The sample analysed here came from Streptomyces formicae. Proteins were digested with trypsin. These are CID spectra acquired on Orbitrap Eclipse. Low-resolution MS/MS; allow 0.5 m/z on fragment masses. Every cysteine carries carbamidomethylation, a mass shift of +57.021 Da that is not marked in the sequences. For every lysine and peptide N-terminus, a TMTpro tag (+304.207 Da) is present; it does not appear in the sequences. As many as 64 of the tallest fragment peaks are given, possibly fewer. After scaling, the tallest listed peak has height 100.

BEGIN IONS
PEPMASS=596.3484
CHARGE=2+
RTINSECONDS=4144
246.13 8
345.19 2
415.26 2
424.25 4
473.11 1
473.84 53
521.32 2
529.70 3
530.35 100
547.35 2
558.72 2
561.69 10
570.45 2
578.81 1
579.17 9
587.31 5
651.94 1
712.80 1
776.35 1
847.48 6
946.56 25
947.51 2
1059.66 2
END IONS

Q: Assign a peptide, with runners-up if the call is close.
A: LEAGTAVLN
Match confidence: very high, 99%

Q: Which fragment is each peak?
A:
246.13  y2
345.19  y3
547.35  b2
587.31  prec-H2O^2
776.35  b5
847.48  b6
946.56  b7
947.51  b7 M+1
1059.66  b8